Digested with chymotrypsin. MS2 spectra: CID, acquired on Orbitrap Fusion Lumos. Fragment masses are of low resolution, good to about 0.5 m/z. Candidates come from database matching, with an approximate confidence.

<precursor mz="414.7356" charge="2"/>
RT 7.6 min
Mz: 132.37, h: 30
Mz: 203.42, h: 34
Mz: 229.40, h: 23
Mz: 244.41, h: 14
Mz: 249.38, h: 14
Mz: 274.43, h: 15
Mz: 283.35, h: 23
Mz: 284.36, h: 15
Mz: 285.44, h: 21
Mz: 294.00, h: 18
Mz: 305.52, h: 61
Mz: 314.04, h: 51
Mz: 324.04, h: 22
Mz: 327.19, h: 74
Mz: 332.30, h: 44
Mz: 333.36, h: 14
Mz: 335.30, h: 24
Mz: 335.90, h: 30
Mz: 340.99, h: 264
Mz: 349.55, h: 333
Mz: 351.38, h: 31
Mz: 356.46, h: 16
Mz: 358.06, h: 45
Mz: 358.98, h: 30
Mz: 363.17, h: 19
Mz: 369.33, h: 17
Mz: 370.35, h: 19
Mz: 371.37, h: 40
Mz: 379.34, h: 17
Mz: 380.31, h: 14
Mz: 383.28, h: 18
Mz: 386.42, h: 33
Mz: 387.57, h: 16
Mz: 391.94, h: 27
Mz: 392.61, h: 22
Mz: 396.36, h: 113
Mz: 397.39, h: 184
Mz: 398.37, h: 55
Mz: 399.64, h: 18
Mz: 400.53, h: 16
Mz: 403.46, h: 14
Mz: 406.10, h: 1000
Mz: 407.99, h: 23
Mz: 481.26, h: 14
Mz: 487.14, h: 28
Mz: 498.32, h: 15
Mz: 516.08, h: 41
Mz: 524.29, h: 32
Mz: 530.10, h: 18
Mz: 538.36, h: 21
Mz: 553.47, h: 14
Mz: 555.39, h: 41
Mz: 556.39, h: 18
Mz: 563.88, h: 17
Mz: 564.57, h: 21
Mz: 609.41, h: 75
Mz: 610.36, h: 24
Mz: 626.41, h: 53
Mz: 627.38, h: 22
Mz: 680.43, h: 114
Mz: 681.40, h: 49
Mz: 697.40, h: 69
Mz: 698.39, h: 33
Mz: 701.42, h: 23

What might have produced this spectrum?
- QARAQAAL (very likely)

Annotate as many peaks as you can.
349.55  b7^2
406.10  precursor-H2O^2
538.36  b5-NH3
555.39  b5
556.39  b5+i
609.41  b6-NH3
610.36  b6-NH3+i
626.41  b6
627.38  b6+i
680.43  b7-NH3
681.40  b7-NH3+i
697.40  b7
698.39  b7+i

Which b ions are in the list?
b5, b6 and b7.